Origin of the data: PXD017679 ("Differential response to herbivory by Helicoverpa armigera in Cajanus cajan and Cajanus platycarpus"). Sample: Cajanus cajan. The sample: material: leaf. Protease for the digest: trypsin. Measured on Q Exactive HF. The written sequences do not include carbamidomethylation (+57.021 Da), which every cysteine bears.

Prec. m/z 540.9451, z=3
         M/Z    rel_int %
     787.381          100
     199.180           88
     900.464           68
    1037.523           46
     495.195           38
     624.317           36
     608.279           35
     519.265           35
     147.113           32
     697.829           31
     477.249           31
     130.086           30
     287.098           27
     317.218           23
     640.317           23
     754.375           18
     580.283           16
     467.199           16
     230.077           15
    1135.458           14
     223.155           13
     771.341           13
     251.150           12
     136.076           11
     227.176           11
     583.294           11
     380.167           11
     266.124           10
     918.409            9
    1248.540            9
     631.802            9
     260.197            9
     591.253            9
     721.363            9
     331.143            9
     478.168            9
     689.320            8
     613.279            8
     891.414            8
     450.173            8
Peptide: LLDNGAHIYFCGLK
Probability correct: 0.99
Modified residues: only the fixed ones | Theoretical neutral mass: 1619.8130 Da | Precursor error: +0.3 ppm | Bond coverage: 12 of 13 | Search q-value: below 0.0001 | Source protein: Ferredoxin--NADP reductase, chloroplastic (KK1_017031, A0A151T642) | Residues: 317-330 | Measured neutral mass: 1619.813 Da
Assignments:
- 147.113: y1
- 260.197: y2
- 317.218: y3
- 477.249: y4
- 624.317: y5
- 787.381: y6
- 900.464: y7
- 1037.523: y8
- 519.265: y8 2+
- 583.294: y10 2+
- 640.317: y11 2+
- 697.829: y12 2+
- 754.375: y13 2+
- 227.176: b2
- 721.363: b7
- 130.086: y1-NH3
- 631.802: y11-NH3 2+
- 689.320: y12-NH3 2+
- 199.180: a2
- 223.155: int. HI-CO
- 230.077: int. DN
- 251.150: int. HI
- 266.124: int. GAH
- 287.098: int. DNG
- 331.143: int. CGL
- 380.167: int. NGAH
- 136.076: immonium Y